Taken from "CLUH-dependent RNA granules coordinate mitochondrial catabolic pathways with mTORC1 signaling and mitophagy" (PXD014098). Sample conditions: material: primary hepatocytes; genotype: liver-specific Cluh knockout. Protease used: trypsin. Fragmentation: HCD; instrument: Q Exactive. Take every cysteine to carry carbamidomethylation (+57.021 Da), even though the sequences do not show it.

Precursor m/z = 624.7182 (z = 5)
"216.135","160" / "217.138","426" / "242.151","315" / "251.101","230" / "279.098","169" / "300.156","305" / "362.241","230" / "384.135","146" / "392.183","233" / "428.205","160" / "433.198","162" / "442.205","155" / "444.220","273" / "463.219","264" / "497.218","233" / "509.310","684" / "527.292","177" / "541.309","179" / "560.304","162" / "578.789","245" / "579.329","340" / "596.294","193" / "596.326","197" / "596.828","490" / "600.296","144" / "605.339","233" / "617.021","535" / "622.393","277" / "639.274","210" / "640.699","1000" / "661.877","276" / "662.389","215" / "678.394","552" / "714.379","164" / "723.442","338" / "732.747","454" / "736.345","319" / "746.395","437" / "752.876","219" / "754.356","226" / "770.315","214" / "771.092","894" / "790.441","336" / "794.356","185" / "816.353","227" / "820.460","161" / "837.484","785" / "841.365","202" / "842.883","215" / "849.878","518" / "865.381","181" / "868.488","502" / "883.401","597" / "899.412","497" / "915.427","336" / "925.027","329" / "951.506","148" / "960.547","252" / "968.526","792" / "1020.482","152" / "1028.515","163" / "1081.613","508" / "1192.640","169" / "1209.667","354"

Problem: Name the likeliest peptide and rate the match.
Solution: LMDHVGTEPSMKEDQVIQLMNTIFSKK - 99%

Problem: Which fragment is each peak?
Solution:
968.526 y8
837.484 y7
509.310 y4
883.401 b8
849.878 b15 2+
1081.613 y9
899.412 b16 2+
596.828 y10-NH3 2+
746.395 y19 3+
217.138 a2
1209.667 y10
723.442 y6
736.345 b7-H2O
242.151 internal IQ
622.393 y5
661.877 y11 2+
605.339 y10 2+
497.218 b4
362.241 y3
754.356 b7
841.365 b15-NH3 2+
596.294 b5
865.381 b8-H2O
541.309 y9 2+
1192.640 y10-NH3
433.198 b8-H2O 2+
820.460 y7-NH3
216.135 internal SK
442.205 b8 2+
951.506 y8-NH3
384.135 internal MDH

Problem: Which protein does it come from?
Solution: Dolichyl-diphosphooligosaccharide--protein glycosyltransferase subunit 2 (Rpn2, Q9DBG6), residues 218 to 244.

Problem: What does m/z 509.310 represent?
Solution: The peak at m/z 509.310 is assigned to y4, which represents the last 4 residues (FSKK), charge 1+.

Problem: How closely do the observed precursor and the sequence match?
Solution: That is an error of +1.4 ppm, since the calculated m/z is 624.7173.